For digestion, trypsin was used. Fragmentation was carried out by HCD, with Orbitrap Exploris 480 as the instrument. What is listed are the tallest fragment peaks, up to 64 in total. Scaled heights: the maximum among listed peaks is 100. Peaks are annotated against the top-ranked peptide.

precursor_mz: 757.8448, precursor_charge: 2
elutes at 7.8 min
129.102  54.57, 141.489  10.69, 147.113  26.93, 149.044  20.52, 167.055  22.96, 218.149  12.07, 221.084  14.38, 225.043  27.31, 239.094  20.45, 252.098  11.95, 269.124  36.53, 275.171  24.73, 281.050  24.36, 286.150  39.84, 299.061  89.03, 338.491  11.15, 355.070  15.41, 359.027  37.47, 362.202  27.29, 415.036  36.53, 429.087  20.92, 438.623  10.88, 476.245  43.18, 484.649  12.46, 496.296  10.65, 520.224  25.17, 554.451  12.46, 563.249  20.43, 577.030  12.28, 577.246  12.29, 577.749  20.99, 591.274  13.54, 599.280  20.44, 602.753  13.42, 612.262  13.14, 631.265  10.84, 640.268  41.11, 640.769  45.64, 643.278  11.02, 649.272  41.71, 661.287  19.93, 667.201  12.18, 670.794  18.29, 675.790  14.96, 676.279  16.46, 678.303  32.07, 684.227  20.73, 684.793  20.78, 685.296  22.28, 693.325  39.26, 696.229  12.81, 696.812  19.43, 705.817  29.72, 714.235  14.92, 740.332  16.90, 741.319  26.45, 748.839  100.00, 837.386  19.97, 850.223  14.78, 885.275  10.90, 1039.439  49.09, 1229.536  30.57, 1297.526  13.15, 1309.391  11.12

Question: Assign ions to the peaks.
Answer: 147.11 = y1 | 218.15 = y2 | 275.17 = y3 | 362.20 = y4 | 476.25 = y5 | 591.27 = y6 | 678.30 = y7 | 1229.54 = y12 | 693.33 = y13++ | 286.15 = b2 | 599.28 = b5 | 837.39 = b7 | 1039.44 = b9 | 520.22 = b9++ | 577.25 = b10++ | 1297.53 = b12 | 649.27 = b12++ | 684.79 = b13++ | 129.10 = y1-H2O | 269.12 = b2-NH3 | 640.27 = b12-H2O++ | 675.79 = b13-H2O++ | 676.28 = b13-NH3++ | 748.84 = p-H2O++ | 640.77 = b12-H2O++ 13C | 685.30 = b13++ 13C

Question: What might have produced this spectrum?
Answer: ERPSETHSDNSGAK
Estimated confidence: 0.99
Other candidates: none close

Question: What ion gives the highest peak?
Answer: The ion at m/z 748.839 is p-H2O++, corresponding to the whole peptide after loss of water.

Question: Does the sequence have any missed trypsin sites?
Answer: No site was missed.